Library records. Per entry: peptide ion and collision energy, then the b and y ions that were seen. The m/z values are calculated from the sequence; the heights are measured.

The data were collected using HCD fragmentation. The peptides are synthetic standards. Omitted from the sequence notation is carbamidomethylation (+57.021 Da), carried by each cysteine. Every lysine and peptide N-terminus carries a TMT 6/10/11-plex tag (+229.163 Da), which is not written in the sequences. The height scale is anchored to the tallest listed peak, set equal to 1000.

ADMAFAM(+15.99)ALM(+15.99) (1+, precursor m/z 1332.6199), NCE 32
166.053 20 [y1]
279.137 30 [y2]
301.207 80 [b1]
350.174 20 [y3]
416.234 450 [b2]
497.210 20 [y4]
547.275 340 [b3]
568.247 10 [y5]
618.312 740 [b4]
765.380 940 [b5]
836.417 1000 [b6]
983.453 380 [b7]
1054.490 350 [b8]
1167.574 180 [b9]

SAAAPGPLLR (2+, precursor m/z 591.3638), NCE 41
175.119 720 [y1]
288.203 80 [y2]
317.202 250 [b1]
326.711 10 [y6^2]
388.239 310 [b2]
459.276 680 [b3]
498.340 60 [y4]
530.314 970 [b4]
555.361 50 [y5]
627.366 40 [b5]
652.414 370 [y6]
684.388 1000 [b6]
723.451 140 [y7]
781.441 20 [b7]
794.488 170 [y8]
865.525 190 [y9]
894.525 130 [b8]

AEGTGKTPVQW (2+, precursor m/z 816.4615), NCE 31
205.097 10 [y1]
301.207 80 [b1]
333.156 60 [y2]
430.250 150 [b2]
487.271 30 [b3]
501.803 90 [b6^2]
529.277 70 [y4]
552.327 290 [b7^2]
588.319 60 [b4]
630.325 40 [y5]
645.341 40 [b5]
650.387 760 [b9^2]
714.417 1000 [b10^2]
987.582 30 [y6]
1002.598 100 [b6]
1044.604 70 [y7]
1103.646 140 [b7]
1145.652 60 [y8]
1202.673 160 [y9]
1299.767 80 [b9]
1331.716 110 [y10]